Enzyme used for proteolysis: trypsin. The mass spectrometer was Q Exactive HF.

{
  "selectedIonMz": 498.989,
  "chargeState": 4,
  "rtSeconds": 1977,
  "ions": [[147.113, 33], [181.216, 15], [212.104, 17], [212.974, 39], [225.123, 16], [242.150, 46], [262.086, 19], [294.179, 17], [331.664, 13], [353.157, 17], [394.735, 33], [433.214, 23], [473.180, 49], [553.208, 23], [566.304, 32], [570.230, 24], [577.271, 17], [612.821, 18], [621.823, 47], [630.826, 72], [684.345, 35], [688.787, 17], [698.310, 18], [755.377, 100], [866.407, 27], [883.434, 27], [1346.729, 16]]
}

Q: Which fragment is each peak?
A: {"147.113": "y1+ +K", "394.735": "y6++", "566.304": "y9++ +EVD", "630.826": "y10++ +E", "262.086": "b2+ +M(+15.99)N", "473.180": "b4+ +PN", "570.230": "b5+ +P", "866.407": "b14++", "621.823": "y10-H2O++", "553.208": "b5-NH3+", "212.104": "int(NP)"}

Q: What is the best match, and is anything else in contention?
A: {"M(+15.99)NPNPYEEVDLRKEDK": 0.99}

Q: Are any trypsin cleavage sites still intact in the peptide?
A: Missed sites: 2, after R12 and K13.

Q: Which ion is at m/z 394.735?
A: m/z 394.735 corresponds to y6++, i.e. the last 6 residues (LRKEDK), charge 2+.